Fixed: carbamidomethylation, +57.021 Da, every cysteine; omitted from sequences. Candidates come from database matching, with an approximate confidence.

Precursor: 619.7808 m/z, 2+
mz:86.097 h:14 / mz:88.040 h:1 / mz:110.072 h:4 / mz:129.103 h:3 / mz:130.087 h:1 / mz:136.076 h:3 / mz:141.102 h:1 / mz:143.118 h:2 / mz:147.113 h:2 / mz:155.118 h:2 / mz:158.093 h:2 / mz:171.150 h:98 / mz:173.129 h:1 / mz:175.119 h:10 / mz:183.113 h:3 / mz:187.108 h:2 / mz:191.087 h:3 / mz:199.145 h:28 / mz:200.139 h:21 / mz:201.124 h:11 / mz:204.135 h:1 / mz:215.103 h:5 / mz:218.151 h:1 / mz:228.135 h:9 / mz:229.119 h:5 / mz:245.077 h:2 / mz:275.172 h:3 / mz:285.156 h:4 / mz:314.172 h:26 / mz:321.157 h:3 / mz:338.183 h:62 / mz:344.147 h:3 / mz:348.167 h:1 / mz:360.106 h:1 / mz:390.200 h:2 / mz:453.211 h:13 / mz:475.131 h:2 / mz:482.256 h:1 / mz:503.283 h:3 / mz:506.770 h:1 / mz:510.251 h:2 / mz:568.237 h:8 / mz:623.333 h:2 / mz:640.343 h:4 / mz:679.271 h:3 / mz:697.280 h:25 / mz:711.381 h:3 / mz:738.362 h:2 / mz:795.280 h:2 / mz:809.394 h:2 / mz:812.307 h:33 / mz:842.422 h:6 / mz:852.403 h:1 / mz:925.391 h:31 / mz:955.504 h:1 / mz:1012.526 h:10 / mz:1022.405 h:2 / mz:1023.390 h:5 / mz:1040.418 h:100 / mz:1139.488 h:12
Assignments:
m/z 86.097: immonium L/I
m/z 88.040: immonium D
m/z 136.076: immonium Y
m/z 158.093: y1-NH3
m/z 171.150: a2
m/z 175.119: y1
m/z 187.108: int(VD-CO)
m/z 199.145: b2
m/z 201.124: int(DL-CO)
m/z 215.103: int(VD)
m/z 229.119: int(DL)
m/z 245.077: int(DE)
m/z 314.172: b3
m/z 321.157: y2-NH3
m/z 338.183: y2
m/z 344.147: int(DLD)
m/z 360.106: int(DED)
m/z 453.211: y3
m/z 475.131: int(DEDD)
m/z 568.237: y4
m/z 679.271: y5-H2O
m/z 697.280: y5
m/z 795.280: y6-NH3
m/z 812.307: y6
m/z 925.391: y7
m/z 1022.405: y8-H2O
m/z 1023.390: y8-NH3
m/z 1040.418: y8
m/z 1139.488: y9
Plausible peptides:
#1 VVDLDEDDYR - almost certain, 99%
PTMs: none
Formula: C52H79N13O22
Monoisotopic mass: 1237.5463 Da
Precursor error: +0.6 ppm
Intensity explained: 84%
Cleavages seen: 9 of 9
Protein: DUF5709 domain-containing protein (SRIMR7_13675, A0ABY3YZQ4)
Residues: 63-72
Observed mass: 1237.547 Da

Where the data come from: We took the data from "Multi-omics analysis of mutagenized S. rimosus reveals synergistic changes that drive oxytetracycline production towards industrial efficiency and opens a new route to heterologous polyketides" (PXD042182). The sample material stems from Streptomyces rimosus subsp. rimosus. Experimental condition: material: cells. Enzyme: trypsin. MS used: Q Exactive HF. Fragment peaks have been charge-reduced to 1+ wherever their charge could be determined.